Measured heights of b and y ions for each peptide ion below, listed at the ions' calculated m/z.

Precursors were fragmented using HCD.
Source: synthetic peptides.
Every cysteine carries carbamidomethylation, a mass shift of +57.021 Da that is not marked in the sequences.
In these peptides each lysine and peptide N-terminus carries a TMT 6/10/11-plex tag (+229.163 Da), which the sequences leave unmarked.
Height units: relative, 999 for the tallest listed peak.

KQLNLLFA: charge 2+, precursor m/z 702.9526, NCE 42
237.1234 ; intensité 40 (y2)
463.2915 ; intensité 10 (y4)
471.8105 ; intensité 999 (b4^2)
528.3525 ; intensité 220 (b5^2)
584.8945 ; intensité 40 (b6^2)
587.4281 ; intensité 40 (b1)
715.4867 ; intensité 30 (b2)
828.5707 ; intensité 10 (b3)
942.6136 ; intensité 70 (b4)
1055.6978 ; intensité 20 (b5)

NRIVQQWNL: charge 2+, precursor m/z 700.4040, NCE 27
246.1448 ; intensité 110 (y2)
344.2131 ; intensité 40 (b1)
420.7663 ; intensité 50 (b5^2)
432.2242 ; intensité 90 (y3)
484.7956 ; intensité 180 (b6^2)
577.8352 ; intensité 490 (b7^2)
613.3983 ; intensité 30 (b3)
634.8567 ; intensité 999 (b8^2)
688.3413 ; intensité 30 (y5)
712.4667 ; intensité 120 (b4)
840.5253 ; intensité 140 (b5)
968.5839 ; intensité 170 (b6)
1154.6632 ; intensité 100 (b7)

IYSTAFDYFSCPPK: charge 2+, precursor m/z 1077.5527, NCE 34
343.2543 ; intensité 290 (b1)
376.2757 ; intensité 300 (y1)
473.3285 ; intensité 180 (y2)
506.3176 ; intensité 180 (b2)
570.3813 ; intensité 999 (y3)
593.3496 ; intensité 120 (b3)
694.3973 ; intensité 130 (b4)
730.4119 ; intensité 180 (y4)
765.4344 ; intensité 200 (b5)
817.4440 ; intensité 140 (y5)
912.5028 ; intensité 100 (b6)
964.5123 ; intensité 90 (y6)
1027.5298 ; intensité 410 (b7)
1127.5757 ; intensité 190 (y7)
1190.5931 ; intensité 140 (b8)
1242.6027 ; intensité 70 (y8)
1337.6615 ; intensité 90 (b9)
1389.6710 ; intensité 60 (y9)
1424.6936 ; intensité 60 (b10)
1460.7081 ; intensité 40 (y10)
1561.7559 ; intensité 20 (y11)
1584.7242 ; intensité 70 (b11)
1648.7878 ; intensité 30 (y12)
1811.8512 ; intensité 30 (y13)